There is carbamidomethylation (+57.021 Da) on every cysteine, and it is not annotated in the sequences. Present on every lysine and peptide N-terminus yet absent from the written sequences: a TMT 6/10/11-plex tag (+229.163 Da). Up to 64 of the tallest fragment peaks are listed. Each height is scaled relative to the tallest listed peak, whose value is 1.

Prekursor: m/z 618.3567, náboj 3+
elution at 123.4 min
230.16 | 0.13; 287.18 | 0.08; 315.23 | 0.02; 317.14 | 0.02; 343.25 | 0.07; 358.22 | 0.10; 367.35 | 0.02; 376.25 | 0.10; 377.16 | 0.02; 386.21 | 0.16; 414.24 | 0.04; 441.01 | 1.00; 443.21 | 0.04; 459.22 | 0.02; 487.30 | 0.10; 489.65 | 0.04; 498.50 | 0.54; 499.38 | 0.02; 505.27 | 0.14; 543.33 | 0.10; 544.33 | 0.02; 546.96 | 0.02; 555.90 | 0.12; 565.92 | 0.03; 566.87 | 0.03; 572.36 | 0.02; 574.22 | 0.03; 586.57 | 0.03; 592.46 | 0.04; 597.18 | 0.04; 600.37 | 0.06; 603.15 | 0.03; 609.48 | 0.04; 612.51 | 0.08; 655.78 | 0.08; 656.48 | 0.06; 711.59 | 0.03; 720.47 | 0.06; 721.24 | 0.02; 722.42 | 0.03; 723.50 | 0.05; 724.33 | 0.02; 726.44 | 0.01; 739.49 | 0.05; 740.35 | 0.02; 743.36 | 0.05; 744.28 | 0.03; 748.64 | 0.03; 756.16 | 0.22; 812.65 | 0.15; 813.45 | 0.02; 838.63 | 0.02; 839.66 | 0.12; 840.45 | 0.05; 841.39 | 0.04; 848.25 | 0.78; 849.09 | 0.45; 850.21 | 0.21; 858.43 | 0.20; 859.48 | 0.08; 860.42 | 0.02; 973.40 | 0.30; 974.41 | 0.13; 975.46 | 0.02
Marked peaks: 441.01 [y3++], 498.50 [y4++], 973.40 [b7], 756.16 [y9++], 858.43 [b6], 386.21 [a2], 974.41 [b7 isotope], 555.90 [y5++], 487.30 [b7++], 358.22 [y1-H2O], 376.25 [y1], 543.33 [b3], 655.78 [y7++], 859.48 [b6 isotope], 343.25 [b1], 720.47 [y8++], 739.49 [b9++], 743.36 [b5], 414.24 [b2], 744.28 [b5 isotope], 367.35 [y2++], 544.33 [b3 isotope], 315.23 [a1], 377.16 [y1 isotope]
Top candidate: LAEAEDDFKK (0.99)
Modifications: only the fixed ones | Chemical formula: C75[13C]12H140N15[15N]3O25 | Share of listed intensity explained: 54% | Protein match: DnaJ homolog subfamily C member 3 (Dnajc3, Q9R0T3) | Organism: Rattus norvegicus | Observed mass: 1852.048 Da | Order taken from the database: A4-E5

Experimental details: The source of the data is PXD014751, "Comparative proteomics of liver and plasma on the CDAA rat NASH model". Organism(s): Rattus norvegicus. Sample details: strain: Han Wistar (RjHan:WI); time: 12 weeks on diet; diet: CDAA and CSAA animals mixed in one TMT plex. Protease for the digest: trypsin. Which instrument and fragmentation? Orbitrap Fusion Lumos and CID. Fragment tolerance: 0.5 m/z.